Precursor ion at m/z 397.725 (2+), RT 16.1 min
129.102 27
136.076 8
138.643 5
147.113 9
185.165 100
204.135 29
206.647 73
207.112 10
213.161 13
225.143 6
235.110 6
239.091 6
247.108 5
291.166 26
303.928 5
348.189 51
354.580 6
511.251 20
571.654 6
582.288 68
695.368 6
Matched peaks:
y(1) +K: 147.11
y(2) +G: 204.14
y(3) +S: 291.17
y(4) +G: 348.19
y(5) +Y: 511.25
y(6) +A: 582.29
y(7) +I: 695.37
b(2) +VI: 213.16
y(1)-H2O: 129.10
a(2): 185.17
internal AY-CO: 207.11
internal AY: 235.11
Imm-Y: 136.08
Candidate: VIAYGSGK
Est. probability: 99%
Modified residues: none | Theoretical neutral mass: 793.4334 Da | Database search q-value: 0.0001 | Measured neutral mass: 793.435 Da | Stretches of unproven order: none

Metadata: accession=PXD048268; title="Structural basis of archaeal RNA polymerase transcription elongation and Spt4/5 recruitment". The sample was taken from Pyrococcus furiosus. Sample conditions: material: His-tag affinity eluate from cell lysate; genotype: His-tagged rpoD (RNA polymerase subunit D); treatment: pulldown bait: His-tagged RNA polymerase; time: 12 hours growth; medium: half-strength SME with yeast extract, peptone, pyruvate; setting: 95 °C, anaerobic. Digestion of the proteins employed trypsin. Recorded on Q Exactive HF.